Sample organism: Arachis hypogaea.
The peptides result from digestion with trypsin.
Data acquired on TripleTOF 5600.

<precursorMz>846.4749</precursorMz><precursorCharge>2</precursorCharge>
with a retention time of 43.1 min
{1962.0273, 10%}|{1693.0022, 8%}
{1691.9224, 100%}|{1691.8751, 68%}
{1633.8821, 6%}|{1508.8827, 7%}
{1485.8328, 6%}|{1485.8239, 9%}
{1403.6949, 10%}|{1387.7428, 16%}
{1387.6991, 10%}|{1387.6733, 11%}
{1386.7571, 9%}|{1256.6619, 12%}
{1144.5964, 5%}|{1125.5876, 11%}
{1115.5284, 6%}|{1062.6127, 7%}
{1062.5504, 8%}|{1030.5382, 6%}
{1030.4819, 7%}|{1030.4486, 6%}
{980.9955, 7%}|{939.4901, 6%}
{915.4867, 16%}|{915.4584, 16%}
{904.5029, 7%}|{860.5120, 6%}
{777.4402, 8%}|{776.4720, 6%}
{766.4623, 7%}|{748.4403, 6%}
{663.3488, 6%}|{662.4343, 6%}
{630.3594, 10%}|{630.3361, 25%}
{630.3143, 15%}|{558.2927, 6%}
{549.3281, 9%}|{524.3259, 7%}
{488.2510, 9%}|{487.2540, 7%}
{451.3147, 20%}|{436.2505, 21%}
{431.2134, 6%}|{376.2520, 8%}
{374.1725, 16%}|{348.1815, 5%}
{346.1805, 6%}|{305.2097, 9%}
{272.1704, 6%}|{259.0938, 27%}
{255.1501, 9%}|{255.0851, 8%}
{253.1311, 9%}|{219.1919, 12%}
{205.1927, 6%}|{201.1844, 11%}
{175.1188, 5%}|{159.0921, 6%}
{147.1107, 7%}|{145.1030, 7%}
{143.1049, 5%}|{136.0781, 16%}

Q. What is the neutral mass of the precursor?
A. Mass (neutral) 1690.935 Da, computed as (m/z − 1.00728) × 2.

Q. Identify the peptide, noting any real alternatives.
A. (+304.21)-MLIDGIDTWAPR, 99%

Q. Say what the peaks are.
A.
mz,ion
159.0921,W immonium
175.1188,y1
255.1501,y2-NH3
272.1704,y2
305.2097,whole tag
436.2505,b1
549.3281,b2
630.3361,y5
662.4343,b3
777.4402,b4
915.4584,y8
1030.4819,y9
1125.5876,y10-H2O
1256.6619,y11

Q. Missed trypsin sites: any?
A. Zero missed sites.

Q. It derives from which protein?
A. arginine--tRNA ligase (Ahy_B07g087421, A0A444YC37), residues 171 to 182.

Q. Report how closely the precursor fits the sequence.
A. The calculated value is m/z 846.4582, and the resulting error is +19.7 ppm.